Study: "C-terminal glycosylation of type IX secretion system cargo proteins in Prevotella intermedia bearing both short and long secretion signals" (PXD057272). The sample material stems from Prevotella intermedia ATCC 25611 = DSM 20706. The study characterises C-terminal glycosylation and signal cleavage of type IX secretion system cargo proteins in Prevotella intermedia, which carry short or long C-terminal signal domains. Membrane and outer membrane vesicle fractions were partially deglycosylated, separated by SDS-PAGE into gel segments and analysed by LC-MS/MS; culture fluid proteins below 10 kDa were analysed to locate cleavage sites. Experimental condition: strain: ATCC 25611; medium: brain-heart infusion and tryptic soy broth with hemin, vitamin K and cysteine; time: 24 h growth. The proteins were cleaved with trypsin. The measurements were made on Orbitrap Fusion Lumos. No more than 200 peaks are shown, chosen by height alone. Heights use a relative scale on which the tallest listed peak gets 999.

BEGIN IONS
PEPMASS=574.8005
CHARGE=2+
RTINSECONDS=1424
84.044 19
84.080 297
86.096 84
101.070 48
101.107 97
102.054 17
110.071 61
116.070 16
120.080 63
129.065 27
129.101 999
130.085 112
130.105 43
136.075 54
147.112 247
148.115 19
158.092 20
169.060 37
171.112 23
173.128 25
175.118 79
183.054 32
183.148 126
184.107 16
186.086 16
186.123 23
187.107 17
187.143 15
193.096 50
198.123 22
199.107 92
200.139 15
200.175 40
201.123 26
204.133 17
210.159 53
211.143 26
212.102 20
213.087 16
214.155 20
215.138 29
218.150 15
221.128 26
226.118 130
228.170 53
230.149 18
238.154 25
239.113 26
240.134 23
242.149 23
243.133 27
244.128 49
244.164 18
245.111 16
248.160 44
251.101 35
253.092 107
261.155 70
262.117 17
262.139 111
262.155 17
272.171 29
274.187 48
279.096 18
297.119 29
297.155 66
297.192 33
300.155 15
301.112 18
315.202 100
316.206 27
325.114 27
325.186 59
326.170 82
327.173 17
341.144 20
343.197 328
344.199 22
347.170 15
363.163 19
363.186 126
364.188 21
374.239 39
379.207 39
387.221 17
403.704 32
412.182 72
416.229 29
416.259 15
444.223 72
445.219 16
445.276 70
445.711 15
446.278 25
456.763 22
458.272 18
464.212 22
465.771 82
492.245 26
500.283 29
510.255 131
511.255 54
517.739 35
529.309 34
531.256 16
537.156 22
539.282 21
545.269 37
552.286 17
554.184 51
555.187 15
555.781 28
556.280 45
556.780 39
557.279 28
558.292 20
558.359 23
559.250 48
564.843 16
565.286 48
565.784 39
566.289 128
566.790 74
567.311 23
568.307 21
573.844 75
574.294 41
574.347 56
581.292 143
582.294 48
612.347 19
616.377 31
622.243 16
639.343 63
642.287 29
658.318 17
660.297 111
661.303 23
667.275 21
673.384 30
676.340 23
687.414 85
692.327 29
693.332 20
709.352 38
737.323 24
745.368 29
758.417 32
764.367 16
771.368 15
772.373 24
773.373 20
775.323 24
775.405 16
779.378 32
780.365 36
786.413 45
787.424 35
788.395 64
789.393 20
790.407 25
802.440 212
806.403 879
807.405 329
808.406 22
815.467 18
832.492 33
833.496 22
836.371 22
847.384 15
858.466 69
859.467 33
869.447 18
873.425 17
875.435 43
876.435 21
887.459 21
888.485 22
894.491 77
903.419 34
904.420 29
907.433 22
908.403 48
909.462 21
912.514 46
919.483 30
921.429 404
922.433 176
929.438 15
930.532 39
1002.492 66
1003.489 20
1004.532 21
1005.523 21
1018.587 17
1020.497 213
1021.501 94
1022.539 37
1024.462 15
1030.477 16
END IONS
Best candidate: KVDPQAFTDK (confidence 0.99)
PTMs: none
Elemental formula: C51H81N13O17
Monoisotopic mass: 1147.5873 Da
Mass error: -0.8 ppm
Matched intensity: 62%
Neutral mass: 1147.586 Da
Order taken from the database: none
What each peak is:
- 84.044: immonium Q-NH3
- 84.080: immonium K-NH3
- 101.070: immonium Q
- 101.107: a1
- 120.080: immonium F
- 129.101: y1-H2O
- 130.085: y1-NH3
- 130.105: y1-H2O+i
- 147.112: y1
- 148.115: y1+i
- 198.123: PQ-CO internal
- 200.175: a2
- 210.159: b2-H2O
- 211.143: b2-NH3
- 213.087: DP internal
- 226.118: PQ internal
- 228.170: b2
- 244.128: y2-H2O
- 245.111: y2-NH3
- 262.139: y2
- 297.155: PQA internal
- 315.202: a3
- 316.206: a3+i
- 325.186: b3-H2O
- 326.170: b3-NH3
- 327.173: b3-NH3+i
- 341.144: DPQ internal
- 343.197: b3
- 344.199: b3+i
- 347.170: QAF internal
- 363.186: y3
- 364.188: y3+i
- 403.704: y7^2
- 412.182: DPQA internal
- 444.223: PQAF internal
- 492.245: y4-H2O
- 510.255: y4
- 511.255: y4+i
- 545.269: PQAFT internal
- 566.289: prec-NH3^2
- 566.790: prec-NH3^2+i
- 568.307: b5
- 581.292: y5
- 582.294: y5+i
- 639.343: b6
- 660.297: PQAFTD internal
- 661.303: PQAFTD internal+i
- 692.327: y6-NH3
- 693.332: y6-NH3+i
- 709.352: y6
- 758.417: a7
- 786.413: b7
- 788.395: y7-H2O
- 789.393: y7-H2O+i
- 806.403: y7
- 807.405: y7+i
- 808.406: y7+2i
- 859.467: a8
- 869.447: b8-H2O
- 887.459: b8
- 903.419: y8-H2O
- 904.420: y8-H2O+i
- 921.429: y8
- 922.433: y8+i
- 1002.492: b9
- 1003.489: b9+i
- 1020.497: y9
- 1021.501: y9+i